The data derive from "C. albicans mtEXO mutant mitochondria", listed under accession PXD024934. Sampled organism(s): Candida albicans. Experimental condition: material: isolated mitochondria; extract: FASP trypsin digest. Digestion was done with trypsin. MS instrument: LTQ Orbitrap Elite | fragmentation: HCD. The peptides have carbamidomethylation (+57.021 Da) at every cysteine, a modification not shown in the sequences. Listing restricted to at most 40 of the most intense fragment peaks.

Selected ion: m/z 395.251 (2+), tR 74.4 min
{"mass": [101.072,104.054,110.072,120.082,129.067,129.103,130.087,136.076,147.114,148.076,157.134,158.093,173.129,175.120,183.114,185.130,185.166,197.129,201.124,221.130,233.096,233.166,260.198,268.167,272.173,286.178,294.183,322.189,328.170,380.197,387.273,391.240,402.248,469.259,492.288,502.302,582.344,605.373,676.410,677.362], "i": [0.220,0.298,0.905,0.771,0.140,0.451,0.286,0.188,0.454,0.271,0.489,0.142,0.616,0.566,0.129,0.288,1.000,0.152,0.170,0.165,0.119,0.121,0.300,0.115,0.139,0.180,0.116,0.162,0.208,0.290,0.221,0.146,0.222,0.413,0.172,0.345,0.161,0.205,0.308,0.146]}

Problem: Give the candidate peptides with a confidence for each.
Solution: IALTMLK
Est. probability: 99%

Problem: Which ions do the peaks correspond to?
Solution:
| m/z | ion |
|---|---|
| 104.054 | imm(M) |
| 129.103 | y1-H2O |
| 130.087 | y1-NH3 |
| 147.114 | y1 |
| 157.134 | a2 |
| 185.130 | b2 |
| 260.198 | y2 |
| 268.167 | ALT-H2O internal |
| 286.178 | ALT internal |
| 294.183 | y5-H2O^2 |
| 391.240 | y3 |
| 492.288 | y4 |
| 605.373 | y5 |
| 676.410 | y6 |